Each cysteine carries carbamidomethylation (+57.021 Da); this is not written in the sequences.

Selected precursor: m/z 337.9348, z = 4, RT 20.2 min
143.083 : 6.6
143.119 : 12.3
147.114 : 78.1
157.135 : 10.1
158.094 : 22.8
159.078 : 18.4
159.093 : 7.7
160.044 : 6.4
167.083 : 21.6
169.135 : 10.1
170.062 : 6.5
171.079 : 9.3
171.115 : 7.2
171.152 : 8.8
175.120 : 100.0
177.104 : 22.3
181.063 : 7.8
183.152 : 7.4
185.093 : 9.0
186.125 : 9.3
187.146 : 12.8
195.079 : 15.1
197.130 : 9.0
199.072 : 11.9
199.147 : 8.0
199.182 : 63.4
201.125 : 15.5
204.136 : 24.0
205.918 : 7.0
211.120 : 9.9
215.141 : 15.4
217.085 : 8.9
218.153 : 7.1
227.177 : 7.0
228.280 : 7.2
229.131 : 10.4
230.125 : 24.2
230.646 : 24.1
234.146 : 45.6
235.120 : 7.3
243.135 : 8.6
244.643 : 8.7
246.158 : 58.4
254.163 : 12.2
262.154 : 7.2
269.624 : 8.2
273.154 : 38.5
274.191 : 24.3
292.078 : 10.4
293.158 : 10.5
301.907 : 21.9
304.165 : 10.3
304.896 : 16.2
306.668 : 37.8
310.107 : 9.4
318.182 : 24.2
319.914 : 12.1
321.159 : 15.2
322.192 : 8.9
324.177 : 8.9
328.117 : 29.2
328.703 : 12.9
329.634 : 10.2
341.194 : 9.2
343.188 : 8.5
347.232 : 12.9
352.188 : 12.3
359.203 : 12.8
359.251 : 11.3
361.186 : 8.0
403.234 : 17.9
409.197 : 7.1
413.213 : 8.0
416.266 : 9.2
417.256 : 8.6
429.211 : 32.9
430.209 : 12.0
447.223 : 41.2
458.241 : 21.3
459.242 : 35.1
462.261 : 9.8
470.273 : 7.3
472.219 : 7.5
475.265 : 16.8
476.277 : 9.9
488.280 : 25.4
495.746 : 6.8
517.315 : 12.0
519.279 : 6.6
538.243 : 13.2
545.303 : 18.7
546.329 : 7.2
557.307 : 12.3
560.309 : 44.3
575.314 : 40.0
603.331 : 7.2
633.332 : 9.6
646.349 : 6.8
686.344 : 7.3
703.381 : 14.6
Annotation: 175.120 = y1, 246.158 = y2, 488.280 = y4, 244.643 = y4++, 575.314 = y5, 703.381 = y6, 352.188 = y6++, 159.078 = b2, 646.349 = b6, 495.746 = b9++, 158.094 = y1-NH3, 229.131 = y2-NH3, 470.273 = y4-H2O, 557.307 = y5-H2O, 686.344 = y6-NH3, 343.188 = y6-H2O++, 341.194 = internal-SPR, 519.279 = internal-RPHQ
First choice: ASPRPHQSEIAR
P(correct): 99%
PTMs: none
Molecular formula: C56H93N21O18
Cleavages seen: 7 of 11
From protein: Dynein light intermediate chain (A0A8R2MBB8)
Protein positions: 383-394
Neutral mass: 1347.710 Da
Residues whose order the peaks leave open: A1-S2, P3-H6

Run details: The sample originates from Bombyx mori. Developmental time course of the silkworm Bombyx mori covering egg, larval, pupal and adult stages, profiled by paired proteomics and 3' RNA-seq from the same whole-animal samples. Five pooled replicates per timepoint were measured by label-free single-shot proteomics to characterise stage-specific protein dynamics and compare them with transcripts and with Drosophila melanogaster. enzyme=trypsin. Recorded with HCD fragmentation (instrument: Orbitrap Exploris 480).